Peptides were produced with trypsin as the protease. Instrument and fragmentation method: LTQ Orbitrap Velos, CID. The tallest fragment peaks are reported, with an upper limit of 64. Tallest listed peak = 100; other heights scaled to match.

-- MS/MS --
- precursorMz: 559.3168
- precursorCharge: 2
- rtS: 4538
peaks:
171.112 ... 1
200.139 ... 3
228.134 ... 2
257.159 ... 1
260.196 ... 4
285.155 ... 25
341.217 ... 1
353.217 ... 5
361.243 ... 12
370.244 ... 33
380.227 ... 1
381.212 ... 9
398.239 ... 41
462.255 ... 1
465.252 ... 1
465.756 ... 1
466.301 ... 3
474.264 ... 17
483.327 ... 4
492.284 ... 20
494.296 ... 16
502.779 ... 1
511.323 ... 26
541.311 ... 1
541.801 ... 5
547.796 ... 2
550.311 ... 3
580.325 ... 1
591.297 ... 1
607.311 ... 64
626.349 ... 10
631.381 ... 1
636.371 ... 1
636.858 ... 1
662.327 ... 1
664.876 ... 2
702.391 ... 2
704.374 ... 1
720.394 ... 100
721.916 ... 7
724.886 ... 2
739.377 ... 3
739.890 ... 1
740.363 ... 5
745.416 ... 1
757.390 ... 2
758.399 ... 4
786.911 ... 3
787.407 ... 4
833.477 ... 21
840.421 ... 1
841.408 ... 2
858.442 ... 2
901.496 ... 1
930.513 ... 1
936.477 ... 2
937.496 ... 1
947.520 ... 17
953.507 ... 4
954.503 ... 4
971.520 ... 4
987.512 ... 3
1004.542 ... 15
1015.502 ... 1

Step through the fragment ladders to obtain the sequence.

The precursor appears at m/z 559.3168 with charge 2+; its neutral mass is 1116.619 Da.

y ladder (C-terminus first), start = water + proton (19.018):
y2 260.196: +241.178 = a mass that would fit K + L/I
y3 361.243: +101.047 = T
y4 492.284: +131.041 = M
y5 607.311: +115.027 = D
y6 720.394: +113.083 = L/I
y7 833.477: +113.083 = L/I
y8 947.520: +114.043 = N
y9 1004.542: +57.022 = G
Final y -> MH+: 113.08 = L/I

b series, N-terminal end first, starting from the mass of a proton (1.007):
b2 171.112: +170.105 = a mass that would fit A + V, or G + L/I
b3 285.155: +114.043 = N
b4 398.239: +113.084 = L/I
b5 511.323: +113.084 = L/I
b6 626.349: +115.026 = D
b7 757.390: +131.041 = M
b8 858.442: +101.052 = T
b9 971.520: +113.078 = L/I
Remainder from the last b ion to MH+ minus water: 128.10 = K

matched_peptide = IGNLLDMTIK; calculated_mass = 1116.621 Da. Note that the steps do not separate L from I.

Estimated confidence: near certain
Peaks accounted for: {"b2": 171.112, "NL-28 internal": 200.139, "NL internal": 228.134, "a3": 257.159, "y2": 260.196, "b3": 285.155, "NLL internal": 341.217, "y3": 361.243, "a4": 370.244, "b4-18": 380.227, "b4-17": 381.212, "b4": 398.239, "y8^2+": 474.264, "a5": 483.327, "y4": 492.284, "b5-17": 494.296, "y9^2+": 502.779, "b5": 511.323, "prec-18^2+": 550.311, "y5": 607.311, "b6": 626.349, "y6": 720.394, "b7-18": 739.377, "b7-17": 740.363, "b7": 757.390, "y7": 833.477, "b8-18": 840.421, "b8-17": 841.408, "b8": 858.442, "y8": 947.520, "b9-18": 953.507, "b9-18 iso1": 954.503, "b9": 971.520, "y9-17": 987.512, "y9": 1004.542}